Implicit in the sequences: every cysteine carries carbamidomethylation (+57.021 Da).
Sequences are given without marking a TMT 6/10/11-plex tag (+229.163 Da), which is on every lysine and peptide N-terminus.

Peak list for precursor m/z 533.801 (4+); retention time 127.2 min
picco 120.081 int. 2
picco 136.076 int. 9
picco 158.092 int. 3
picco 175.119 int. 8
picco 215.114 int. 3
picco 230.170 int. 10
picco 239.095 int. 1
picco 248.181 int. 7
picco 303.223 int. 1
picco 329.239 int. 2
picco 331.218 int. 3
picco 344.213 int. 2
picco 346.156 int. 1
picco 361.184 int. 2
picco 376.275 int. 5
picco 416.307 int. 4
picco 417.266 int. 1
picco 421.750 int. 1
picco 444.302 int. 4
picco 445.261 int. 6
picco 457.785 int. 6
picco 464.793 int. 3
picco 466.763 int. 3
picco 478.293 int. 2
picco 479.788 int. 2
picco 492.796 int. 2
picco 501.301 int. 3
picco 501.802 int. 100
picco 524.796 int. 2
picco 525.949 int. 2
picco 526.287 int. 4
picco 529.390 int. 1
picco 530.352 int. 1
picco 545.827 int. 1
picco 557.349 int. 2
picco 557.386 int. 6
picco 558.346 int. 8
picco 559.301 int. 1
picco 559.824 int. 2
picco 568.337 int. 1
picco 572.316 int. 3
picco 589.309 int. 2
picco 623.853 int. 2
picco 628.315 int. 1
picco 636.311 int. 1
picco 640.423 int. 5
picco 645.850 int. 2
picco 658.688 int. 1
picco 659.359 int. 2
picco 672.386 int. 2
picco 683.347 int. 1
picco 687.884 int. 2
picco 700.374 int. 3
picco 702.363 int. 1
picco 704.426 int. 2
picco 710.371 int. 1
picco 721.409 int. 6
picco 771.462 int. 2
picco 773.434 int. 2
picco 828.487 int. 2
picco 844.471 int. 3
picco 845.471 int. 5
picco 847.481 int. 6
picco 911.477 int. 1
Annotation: 230.17 [cleaved tag]; 136.08 [immonium Y]; 175.12 [y1]; 526.29 [y12+++ isotope]; 158.09 [y1-NH3]; 557.35 [b3]; 525.95 [y12+++]; 329.24 [b1]; 623.85 [b8++]; 645.85 [y10++]; 559.82 [b7++]; 478.29 [b6++]; 589.31 [y9++]; 687.88 [b9++]; 361.18 [y3]; 628.32 [y5-NH3]; 421.75 [b5++]; 710.37 [y11++]
Proposed peptides:
  VIDRELYQQLQRGER, probability 99%
Chemical formula: C89[13C]4H155N28[15N]O28
Calculated mass: 2131.1701 Da
Matched intensity: 20%
Cleavages seen: 10 of 14
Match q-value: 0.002
Species: Homo sapiens
Precursor neutral mass: 2131.175 Da

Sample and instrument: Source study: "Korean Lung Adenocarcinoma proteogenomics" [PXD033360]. The material is from Homo sapiens. Sample conditions: material: lung tissue; clinical group: never-smoker lung adenocarcinoma without EGFR or ALK alteration; extract: tryptic peptides, high-pH reversed-phase fraction, global proteome; fraction: 20. Digested with trypsin. The mass spectrometer used was Q Exactive, with HCD as the fragmentation method.